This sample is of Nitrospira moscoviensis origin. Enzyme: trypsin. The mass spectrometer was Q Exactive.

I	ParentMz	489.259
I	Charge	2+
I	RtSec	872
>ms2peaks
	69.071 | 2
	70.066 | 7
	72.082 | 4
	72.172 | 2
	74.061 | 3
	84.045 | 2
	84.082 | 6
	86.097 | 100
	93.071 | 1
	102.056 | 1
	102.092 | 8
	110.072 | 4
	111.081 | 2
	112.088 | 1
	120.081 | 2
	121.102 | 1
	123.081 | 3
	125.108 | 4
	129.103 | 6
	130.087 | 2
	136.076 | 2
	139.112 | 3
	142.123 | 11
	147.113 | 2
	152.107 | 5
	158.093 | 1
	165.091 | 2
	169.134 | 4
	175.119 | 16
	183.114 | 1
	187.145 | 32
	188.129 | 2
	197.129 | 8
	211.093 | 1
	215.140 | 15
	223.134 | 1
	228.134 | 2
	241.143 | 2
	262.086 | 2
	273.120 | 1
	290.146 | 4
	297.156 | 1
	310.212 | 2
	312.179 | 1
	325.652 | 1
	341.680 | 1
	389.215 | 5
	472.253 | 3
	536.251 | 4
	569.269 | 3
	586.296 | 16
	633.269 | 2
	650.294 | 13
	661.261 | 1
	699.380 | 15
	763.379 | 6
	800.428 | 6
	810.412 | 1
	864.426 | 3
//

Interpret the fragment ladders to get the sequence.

Precursor at m/z 489.259 and 2+, hence neutral mass 976.503 Da.

y ladder, starting at 19.018 for water plus a proton, read from the C-terminus:
y1 175.119: +156.101 = R
y2 290.146: +115.027 = D
y3 389.215: +99.069 = V
y4 536.251: +147.036 = M(+15.99)
y5 650.294: +114.043 = N
y6 763.379: +113.085 = L/I
y7 864.426: +101.047 = T
Last y -> MH+ (whole peptide): 113.08 = L/I

Record: peptide LTINM(+15.99)VDR, matched; mass 976.501 Da, calculated. Telling L from I takes more than these masses.

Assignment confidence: 99%
What each peak is: 86.097 imm(L/I), 187.145 a2, 175.119 y1, 586.296 y5-64, 215.140 b2, 699.380 y6-64, 650.294 y5, 197.129 b2-18, 800.428 y7-64, 763.379 y6, 389.215 y3, 72.082 imm(V), 290.146 y2, 536.251 y4, 74.061 imm(T), 472.253 y4-64, 864.426 y7, 228.134 int IN, 633.269 y5-17, 310.212 b3-18, 262.086 int NM(+15.99), 112.088 imm(R-17), 325.652 y5^2, 158.093 y1-17, 273.120 y2-17